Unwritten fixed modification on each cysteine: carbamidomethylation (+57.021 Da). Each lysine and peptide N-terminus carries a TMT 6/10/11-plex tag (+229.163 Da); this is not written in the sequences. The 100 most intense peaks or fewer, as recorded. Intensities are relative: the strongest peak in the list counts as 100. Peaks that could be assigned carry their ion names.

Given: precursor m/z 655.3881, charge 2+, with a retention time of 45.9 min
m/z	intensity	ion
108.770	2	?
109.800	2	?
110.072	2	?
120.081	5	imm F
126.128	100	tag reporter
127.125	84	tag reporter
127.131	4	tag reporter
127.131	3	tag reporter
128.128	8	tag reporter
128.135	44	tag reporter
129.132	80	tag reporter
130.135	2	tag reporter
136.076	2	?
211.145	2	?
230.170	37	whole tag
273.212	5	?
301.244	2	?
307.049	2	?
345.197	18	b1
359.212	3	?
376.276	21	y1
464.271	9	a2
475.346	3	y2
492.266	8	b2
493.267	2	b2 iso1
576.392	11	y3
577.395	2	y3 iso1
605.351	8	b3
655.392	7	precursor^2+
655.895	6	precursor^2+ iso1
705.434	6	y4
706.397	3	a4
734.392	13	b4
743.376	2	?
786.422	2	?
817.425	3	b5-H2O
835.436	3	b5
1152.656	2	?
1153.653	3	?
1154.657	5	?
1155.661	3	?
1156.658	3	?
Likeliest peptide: DFLETVK (confident)
Chemical formula: C55[13C]8H102N10[15N]2O17
Calculated mass: 1308.7695 Da
Mass error: -6.0 ppm
Bonds covered: 6 of 6
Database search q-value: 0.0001
Order not shown by the fragments: none

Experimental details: Taxon: Danio rerio. Conditions of this sample: material: testis; time: 21 days exposure. The peptides come from proteins digested with trypsin. Acquired on Q Exactive.